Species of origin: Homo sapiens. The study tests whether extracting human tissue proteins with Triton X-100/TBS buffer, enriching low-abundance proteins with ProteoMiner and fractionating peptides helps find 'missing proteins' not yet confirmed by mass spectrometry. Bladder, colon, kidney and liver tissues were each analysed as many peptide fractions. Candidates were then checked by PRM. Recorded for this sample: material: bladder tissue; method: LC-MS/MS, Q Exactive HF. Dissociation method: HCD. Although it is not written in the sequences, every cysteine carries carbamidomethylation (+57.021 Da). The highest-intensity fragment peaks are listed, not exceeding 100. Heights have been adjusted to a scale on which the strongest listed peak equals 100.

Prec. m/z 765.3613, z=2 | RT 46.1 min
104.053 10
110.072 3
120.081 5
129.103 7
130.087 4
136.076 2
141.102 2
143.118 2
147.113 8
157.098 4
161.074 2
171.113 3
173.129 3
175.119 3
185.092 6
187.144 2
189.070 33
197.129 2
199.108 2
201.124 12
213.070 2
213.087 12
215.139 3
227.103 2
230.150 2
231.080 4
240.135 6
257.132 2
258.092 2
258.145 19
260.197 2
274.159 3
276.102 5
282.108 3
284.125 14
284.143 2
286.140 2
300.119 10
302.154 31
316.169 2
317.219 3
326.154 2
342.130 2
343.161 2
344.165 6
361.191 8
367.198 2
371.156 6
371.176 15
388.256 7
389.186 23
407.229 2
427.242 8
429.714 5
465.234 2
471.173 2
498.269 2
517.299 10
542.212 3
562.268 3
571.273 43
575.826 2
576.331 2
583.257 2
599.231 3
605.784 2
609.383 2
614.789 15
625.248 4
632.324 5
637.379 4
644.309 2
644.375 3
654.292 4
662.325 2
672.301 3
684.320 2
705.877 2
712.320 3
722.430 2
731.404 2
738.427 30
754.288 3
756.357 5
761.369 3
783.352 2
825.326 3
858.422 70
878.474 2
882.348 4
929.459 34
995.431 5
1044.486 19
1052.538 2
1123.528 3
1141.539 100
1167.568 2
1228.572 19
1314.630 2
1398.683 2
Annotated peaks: {"y1 +K": 147.113, "y2 +I": 260.197, "y3 +G": 317.219, "y4 +A": 388.256, "y5 +E": 517.299, "y6 +D": 632.324, "y7 +E": 761.369, "y8 +P": 858.422, "y8²⁺": 429.714, "y9 +A": 929.459, "y9²⁺": 465.234, "y10 +D": 1044.486, "y11 +P": 1141.539, "y11²⁺": 571.273, "y12 +S": 1228.572, "y12²⁺": 614.789, "y14 +GL": 1398.683, "b2 +MG": 189.070, "b3 +L": 302.154, "b4 +S": 389.186, "b7 +PDA": 672.301, "y1-H2O": 129.103, "y1-NH3": 130.087, "y11-H2O": 1123.528, "y11-H2O²⁺": 562.268, "y12-H2O²⁺": 605.784, "y13-H2O²⁺": 662.325, "b3-H2O": 284.143, "b4-H2O": 371.176, "b6-H2O": 583.257, "b7-H2O": 654.292, "a2": 161.074, "a3": 274.159, "a4": 361.191, "a7": 644.309, "p-H2O²⁺": 756.357, "internal-GL-CO": 143.118, "internal-SP-CO": 157.098, "internal-GL": 171.113, "internal-LS-CO": 173.129, "internal-SP": 185.092, "internal-PE-CO": 199.108, "internal-LS": 201.124, "internal-PD": 213.087, "internal-PE": 227.103, "internal-GLS-H2O": 240.135, "internal-GLS": 258.145, "internal-SPD-H2O": 282.108, "internal-PDA": 284.125, "internal-SPD": 300.119, "internal-PED": 342.130, "internal-SPDA": 371.156, "internal-PEDE": 471.173, "internal-PEDEA": 542.212, "internal-PEDEAG": 599.231, "internal-PDAPED": 625.248, "immonium M": 104.053}
Candidate: MGLSPDAPEDEAGIK (prob. 99%)
PTMs: none
Calculated monoisotopic mass: 1528.7079 Da
Mass error: +0.1 ppm
Cleavages seen: 14 of 14
Source protein: Acyl-protein thioesterase 2 (LYPLA2, O95372)
Organism: Homo sapiens
Order not fixed by the main ion series: none